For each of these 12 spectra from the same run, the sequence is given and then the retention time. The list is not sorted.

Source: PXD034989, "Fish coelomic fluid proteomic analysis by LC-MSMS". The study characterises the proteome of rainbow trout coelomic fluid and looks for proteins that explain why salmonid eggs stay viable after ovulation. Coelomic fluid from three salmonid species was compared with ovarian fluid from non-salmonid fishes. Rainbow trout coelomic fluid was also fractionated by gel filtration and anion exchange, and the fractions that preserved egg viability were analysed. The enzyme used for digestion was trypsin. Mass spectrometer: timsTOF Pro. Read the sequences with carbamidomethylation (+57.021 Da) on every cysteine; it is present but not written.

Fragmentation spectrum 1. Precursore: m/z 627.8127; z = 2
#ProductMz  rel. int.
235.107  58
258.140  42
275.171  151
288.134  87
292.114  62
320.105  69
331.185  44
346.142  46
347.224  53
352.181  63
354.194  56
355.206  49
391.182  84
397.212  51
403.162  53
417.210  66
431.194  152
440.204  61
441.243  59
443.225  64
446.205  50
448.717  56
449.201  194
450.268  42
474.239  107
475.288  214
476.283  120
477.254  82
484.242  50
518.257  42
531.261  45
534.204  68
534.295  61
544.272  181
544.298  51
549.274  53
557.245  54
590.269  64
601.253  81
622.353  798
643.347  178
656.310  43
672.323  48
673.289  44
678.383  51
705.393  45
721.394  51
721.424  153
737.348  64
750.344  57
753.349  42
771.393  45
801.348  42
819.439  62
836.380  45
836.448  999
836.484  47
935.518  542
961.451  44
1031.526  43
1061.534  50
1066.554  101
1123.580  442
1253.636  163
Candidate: MGMVDVFSLQK - high, 99%
Peak assignments: 275.17 y(2); 475.29 y(4); 622.35 y(5); 721.42 y(6); 836.45 y(7); 935.52 y(8); 1066.55 y(9); 1123.58 y(10); 320.11 b(3); 534.20 b(5); 258.14 y(2)-NH3; 292.11 a(3); 235.11 internal-FS; 346.14 internal-MVD; 403.16 internal-GMVD; 449.20 internal-DVFS
Retention time: 72.6 min

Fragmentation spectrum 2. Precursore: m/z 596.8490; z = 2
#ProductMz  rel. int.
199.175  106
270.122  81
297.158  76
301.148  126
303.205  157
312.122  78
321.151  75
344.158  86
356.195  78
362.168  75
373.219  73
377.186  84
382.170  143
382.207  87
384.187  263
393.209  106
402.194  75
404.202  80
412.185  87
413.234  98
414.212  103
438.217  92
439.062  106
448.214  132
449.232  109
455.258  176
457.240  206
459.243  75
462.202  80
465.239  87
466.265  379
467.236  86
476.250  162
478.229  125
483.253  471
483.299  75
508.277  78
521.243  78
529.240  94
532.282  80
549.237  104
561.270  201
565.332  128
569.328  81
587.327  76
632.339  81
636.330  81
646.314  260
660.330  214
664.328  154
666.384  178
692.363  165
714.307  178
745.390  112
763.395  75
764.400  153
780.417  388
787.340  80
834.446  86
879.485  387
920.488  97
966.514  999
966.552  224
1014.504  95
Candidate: IISVNTVYVGK - high, 99%
Peak assignments: 303.21 y(3); 466.27 y(4); 565.33 y(5); 666.38 y(6); 780.42 y(7); 879.49 y(8); 966.51 y(9); 449.23 y(4)-NH3; 763.40 y(7)-NH3; 382.21 y(7)-NH3^2+; 301.15 internal-SVN; 402.19 internal-SVNT; 478.23 internal-NTVY
Retention time: 49.5 min

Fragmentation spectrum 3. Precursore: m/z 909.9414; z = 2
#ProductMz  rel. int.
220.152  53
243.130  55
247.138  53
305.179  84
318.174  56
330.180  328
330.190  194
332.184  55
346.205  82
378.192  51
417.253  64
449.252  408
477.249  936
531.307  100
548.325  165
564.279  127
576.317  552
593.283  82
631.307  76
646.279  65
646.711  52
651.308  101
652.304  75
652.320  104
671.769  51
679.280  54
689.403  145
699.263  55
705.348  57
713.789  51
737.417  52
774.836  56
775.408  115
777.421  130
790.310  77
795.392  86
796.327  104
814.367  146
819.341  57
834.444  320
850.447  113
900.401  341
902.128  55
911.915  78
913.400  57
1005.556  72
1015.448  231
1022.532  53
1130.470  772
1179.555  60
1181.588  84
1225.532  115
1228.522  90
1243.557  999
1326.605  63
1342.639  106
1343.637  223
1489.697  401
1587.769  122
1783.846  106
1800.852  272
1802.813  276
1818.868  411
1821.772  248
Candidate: MVVFVIDNSYSM[+15.9949]VGNK - high, 99%
Peak assignments: 318.17 y(3); 564.28 y(5); 651.31 y(6); 814.37 y(7); 1015.45 y(9); 1130.47 y(10); 1243.56 y(11); 1342.64 y(12); 1489.70 y(13); 330.18 b(3); 477.25 b(4); 576.32 b(5); 689.40 b(6); 1179.56 y(11)-CH4SO; 1225.53 y(11)-H2O; 548.33 a(5); 1818.87 precursor
Retention time: 70.9 min

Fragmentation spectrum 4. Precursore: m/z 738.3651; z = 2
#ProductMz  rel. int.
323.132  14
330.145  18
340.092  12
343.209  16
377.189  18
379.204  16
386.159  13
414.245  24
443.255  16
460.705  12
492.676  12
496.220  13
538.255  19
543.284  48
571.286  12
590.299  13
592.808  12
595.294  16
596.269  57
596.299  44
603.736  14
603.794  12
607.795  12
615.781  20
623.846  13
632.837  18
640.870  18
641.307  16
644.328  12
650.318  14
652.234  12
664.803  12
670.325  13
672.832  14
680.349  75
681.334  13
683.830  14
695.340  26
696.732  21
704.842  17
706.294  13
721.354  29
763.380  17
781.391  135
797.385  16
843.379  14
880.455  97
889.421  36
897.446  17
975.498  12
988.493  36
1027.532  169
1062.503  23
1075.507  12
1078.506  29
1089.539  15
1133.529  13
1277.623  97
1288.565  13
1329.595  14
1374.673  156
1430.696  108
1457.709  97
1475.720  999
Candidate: TPSYFVTHEAPAR - high, 99%
Peak assignments: 343.21 y(3); 414.25 y(4); 543.28 y(5); 680.35 y(6); 781.39 y(7); 880.46 y(8); 1027.53 y(9); 1277.62 y(11); 1374.67 y(12); 596.27 b(5); 695.34 b(6); 1062.50 b(9); 1133.53 b(10); 763.38 y(7)-H2O; 1475.72 precursor
Retention time: 29.8 min

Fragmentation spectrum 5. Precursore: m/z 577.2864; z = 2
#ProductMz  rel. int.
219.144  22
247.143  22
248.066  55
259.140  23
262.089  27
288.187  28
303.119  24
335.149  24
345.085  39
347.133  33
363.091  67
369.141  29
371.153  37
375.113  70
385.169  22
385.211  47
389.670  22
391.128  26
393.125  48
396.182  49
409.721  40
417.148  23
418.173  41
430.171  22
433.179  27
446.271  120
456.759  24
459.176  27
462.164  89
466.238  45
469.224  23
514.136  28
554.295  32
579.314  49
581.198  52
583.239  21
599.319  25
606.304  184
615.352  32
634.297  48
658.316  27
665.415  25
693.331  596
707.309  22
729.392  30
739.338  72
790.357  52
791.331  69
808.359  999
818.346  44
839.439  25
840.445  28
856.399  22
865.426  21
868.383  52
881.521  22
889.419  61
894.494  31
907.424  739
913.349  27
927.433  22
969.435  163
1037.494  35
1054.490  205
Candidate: VFVDSCVATR - high, 99%
Peak assignments: 446.27 y(4); 606.30 y(5); 693.33 y(6); 808.36 y(7); 907.42 y(8); 1054.49 y(9); 247.14 b(2); 259.14 y(2)-NH3; 790.36 y(7)-H2O; 791.33 y(7)-NH3; 889.42 y(8)-H2O; 418.17 internal-SCVA; 462.16 internal-VDSC
Retention time: 33.1 min

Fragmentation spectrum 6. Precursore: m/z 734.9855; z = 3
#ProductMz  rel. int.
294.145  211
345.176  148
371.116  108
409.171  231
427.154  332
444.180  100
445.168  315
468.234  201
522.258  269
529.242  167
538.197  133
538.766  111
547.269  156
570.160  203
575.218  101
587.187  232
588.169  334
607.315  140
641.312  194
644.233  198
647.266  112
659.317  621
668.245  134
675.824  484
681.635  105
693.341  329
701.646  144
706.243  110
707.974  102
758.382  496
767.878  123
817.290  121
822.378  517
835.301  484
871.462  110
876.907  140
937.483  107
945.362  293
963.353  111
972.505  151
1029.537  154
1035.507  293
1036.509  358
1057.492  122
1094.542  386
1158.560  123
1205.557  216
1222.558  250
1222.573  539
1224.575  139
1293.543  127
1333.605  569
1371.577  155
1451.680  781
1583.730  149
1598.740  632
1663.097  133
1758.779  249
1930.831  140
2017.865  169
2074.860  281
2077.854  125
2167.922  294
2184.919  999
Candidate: QGSDGCFTQEGTLYHIDM[+15.9949]K - high, 99%
Peak assignments: 294.15 y(2); 409.17 y(3); 522.26 y(4); 659.32 y(5); 822.38 y(6); 468.23 y(7)^2+; 1036.51 y(8); 547.27 y(9)^2+; 1222.57 y(10); 675.82 y(11)^2+; 1451.68 y(12); 1598.74 y(13); 1758.78 y(14); 1930.83 y(16); 2017.87 y(17); 2074.86 y(18); 445.17 b(5); 345.18 y(3)-CH4SO; 641.31 y(5)-H2O; 758.38 y(6)-CH4SO; 871.46 y(7)-CH4SO; 972.51 y(8)-CH4SO; 1029.54 y(9)-CH4SO; 1205.56 y(10)-NH3; 1333.61 y(11)-NH3; 371.12 b(4)-NH3; 427.15 b(5)-H2O; 587.19 b(6)-H2O; 588.17 b(6)-NH3; 835.30 b(8)-H2O; 963.35 b(9)-H2O; 529.24 internal-YHID
Retention time: 46.7 min

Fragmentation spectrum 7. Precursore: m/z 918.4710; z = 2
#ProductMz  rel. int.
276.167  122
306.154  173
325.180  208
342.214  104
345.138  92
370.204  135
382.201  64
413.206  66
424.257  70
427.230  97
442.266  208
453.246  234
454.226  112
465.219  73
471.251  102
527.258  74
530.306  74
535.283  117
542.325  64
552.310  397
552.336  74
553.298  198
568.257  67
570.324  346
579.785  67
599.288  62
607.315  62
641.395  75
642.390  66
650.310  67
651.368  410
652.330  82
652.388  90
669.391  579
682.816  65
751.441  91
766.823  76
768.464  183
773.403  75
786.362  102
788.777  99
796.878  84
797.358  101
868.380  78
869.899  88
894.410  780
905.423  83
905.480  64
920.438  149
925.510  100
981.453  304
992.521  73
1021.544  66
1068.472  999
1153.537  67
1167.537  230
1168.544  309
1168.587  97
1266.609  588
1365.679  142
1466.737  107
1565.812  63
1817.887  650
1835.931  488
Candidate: QAAVTVVVSSPQTFDMR - high, 99%
Peak assignments: 306.15 y(2); 568.26 y(4); 797.36 y(6); 894.41 y(7); 981.45 y(8); 1068.47 y(9); 1167.54 y(10); 1266.61 y(11); 1365.68 y(12); 1466.74 y(13); 1565.81 y(14); 370.20 b(4); 471.25 b(5); 570.32 b(6); 669.39 b(7); 768.46 b(8); 453.25 b(5)-H2O; 454.23 b(5)-NH3; 552.31 b(6)-H2O; 553.30 b(6)-NH3; 751.44 b(8)-NH3; 925.51 b(10)-NH3; 342.21 a(4); 542.33 a(6); 641.40 a(7); 1835.93 precursor; 1168.54 y(10) iso1
Retention time: 66.4 min

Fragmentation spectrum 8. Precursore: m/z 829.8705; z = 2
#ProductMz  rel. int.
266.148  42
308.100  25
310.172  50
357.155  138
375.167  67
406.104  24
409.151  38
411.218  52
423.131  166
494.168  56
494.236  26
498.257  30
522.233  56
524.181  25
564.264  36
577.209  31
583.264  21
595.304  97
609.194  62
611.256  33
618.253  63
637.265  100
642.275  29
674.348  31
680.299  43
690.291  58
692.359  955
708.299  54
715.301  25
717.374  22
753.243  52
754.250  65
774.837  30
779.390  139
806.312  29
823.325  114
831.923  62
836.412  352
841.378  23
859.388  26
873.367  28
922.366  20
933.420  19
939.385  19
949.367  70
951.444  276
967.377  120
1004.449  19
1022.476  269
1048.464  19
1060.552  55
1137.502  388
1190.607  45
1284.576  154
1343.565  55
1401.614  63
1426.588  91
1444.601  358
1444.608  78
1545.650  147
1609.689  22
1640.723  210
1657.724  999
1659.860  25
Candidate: LTCFDADGSPPSTYK - high, 99%
Peak assignments: 310.17 y(2); 411.22 y(3); 498.26 y(4); 595.30 y(5); 692.36 y(6); 779.39 y(7); 836.41 y(8); 951.44 y(9); 1022.48 y(10); 1137.50 y(11); 1284.58 y(12); 1444.61 y(13); 1545.65 y(14); 375.17 b(3); 522.23 b(4); 637.27 b(5); 708.30 b(6); 823.33 b(7); 967.38 b(9); 674.35 y(6)-H2O; 933.42 y(9)-H2O; 1004.45 y(10)-H2O; 1426.59 y(13)-H2O; 357.16 b(3)-H2O; 690.29 b(6)-H2O; 949.37 b(9)-H2O; 939.39 a(9); 409.15 internal-TCF; 423.13 internal-CFD; 494.17 internal-CFDA; 524.18 internal-TCFD
Retention time: 41.9 min

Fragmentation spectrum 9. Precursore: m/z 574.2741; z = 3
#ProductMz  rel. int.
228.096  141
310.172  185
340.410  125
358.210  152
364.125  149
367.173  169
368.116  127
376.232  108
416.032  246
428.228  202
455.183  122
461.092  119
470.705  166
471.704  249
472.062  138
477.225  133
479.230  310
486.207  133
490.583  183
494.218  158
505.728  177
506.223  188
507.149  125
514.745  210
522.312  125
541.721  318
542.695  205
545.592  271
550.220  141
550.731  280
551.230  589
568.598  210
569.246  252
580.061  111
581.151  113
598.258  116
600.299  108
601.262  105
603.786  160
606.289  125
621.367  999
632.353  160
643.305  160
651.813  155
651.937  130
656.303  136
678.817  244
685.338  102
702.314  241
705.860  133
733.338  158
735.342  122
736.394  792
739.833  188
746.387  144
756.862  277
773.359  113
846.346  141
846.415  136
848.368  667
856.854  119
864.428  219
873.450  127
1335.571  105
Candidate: FRDWQDHDVFLSR - high, 99%
Peak assignments: 522.31 y(4); 621.37 y(5); 736.39 y(6); 873.45 y(7); 651.81 y(10)^2+; 733.34 b(5); 367.17 b(5)^2+; 848.37 b(6); 550.73 b(8)^2+; 358.21 y(3)-NH3; 428.23 y(7)-H2O^2+; 643.31 y(10)-NH3^2+; 541.72 b(8)-H2O^2+; 568.60 precursor-NH3^3+; 368.12 internal-DHD
Retention time: 47.9 min

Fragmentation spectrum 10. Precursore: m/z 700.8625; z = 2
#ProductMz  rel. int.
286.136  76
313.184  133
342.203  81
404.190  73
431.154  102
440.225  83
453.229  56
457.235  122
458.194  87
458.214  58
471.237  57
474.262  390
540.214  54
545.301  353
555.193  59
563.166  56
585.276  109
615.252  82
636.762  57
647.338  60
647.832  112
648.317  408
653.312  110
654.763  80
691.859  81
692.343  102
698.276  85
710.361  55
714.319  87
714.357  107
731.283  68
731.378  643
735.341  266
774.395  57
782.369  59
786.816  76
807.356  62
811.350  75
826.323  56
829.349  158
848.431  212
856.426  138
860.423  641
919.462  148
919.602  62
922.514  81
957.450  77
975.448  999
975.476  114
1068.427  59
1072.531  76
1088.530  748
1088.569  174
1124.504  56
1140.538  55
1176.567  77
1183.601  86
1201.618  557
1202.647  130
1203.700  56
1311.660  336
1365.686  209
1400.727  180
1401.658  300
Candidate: AQLLDEWANNVK - high, 99%
Peak assignments: 474.26 y(4); 545.30 y(5); 731.38 y(6); 860.42 y(7); 975.45 y(8); 1088.53 y(9); 1201.62 y(10); 313.18 b(3); 856.43 b(7); 457.24 y(4)-NH3; 714.36 y(6)-NH3; 957.45 y(8)-H2O; 1183.60 y(10)-H2O; 1311.66 y(11)-H2O; 653.31 b(6)-NH3; 691.86 precursor-H2O^2+; 692.34 precursor-NH3^2+; 342.20 internal-LLD; 431.15 internal-DEW
Retention time: 62.4 min

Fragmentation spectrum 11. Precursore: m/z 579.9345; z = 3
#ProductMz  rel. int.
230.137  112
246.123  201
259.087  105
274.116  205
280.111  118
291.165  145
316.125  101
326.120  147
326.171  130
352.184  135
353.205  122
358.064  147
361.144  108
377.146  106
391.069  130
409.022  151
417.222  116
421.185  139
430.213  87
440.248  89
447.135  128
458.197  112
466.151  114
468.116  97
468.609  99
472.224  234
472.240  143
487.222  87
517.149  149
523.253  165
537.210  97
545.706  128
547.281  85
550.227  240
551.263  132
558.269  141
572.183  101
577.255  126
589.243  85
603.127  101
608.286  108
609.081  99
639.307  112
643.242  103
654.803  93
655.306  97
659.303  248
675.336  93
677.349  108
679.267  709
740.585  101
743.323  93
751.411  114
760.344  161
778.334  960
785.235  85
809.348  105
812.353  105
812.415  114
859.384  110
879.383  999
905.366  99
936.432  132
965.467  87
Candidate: CLKPCTVTVEEMDR - high, 99%
Peak assignments: 421.19 y(3); 550.23 y(4); 679.27 y(5); 778.33 y(6); 879.38 y(7); 659.30 b(5); 760.34 b(6); 430.21 b(7)^2+; 743.32 b(6)-NH3; 472.22 b(8)-NH3^2+; 246.12 a(2)
Retention time: 37.7 min

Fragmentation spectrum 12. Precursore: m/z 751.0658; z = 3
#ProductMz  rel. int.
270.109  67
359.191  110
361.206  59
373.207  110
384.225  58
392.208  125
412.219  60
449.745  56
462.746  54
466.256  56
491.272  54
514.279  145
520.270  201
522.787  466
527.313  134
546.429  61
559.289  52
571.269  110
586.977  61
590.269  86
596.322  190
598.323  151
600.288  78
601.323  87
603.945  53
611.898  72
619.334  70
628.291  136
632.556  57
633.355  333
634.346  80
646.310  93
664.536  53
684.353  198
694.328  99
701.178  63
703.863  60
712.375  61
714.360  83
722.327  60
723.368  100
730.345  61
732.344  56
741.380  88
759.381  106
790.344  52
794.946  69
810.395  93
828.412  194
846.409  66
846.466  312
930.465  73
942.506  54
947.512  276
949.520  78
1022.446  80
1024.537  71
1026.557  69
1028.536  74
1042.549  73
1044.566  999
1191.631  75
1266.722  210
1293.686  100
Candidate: GSTLSEALSLTFPTNVIQGSTK - high, 99%
Peak assignments: 392.21 y(4); 520.27 y(5); 633.36 y(6); 846.47 y(8); 947.51 y(9); 1044.57 y(10); 522.79 y(10)^2+; 1191.63 y(11); 596.32 y(11)^2+; 359.19 b(4); 759.38 b(8); 846.41 b(9); 1026.56 y(10)-H2O; 628.29 b(7)-H2O; 741.38 b(8)-H2O; 828.41 b(9)-H2O; 412.22 internal-PTNV
Retention time: 88.9 min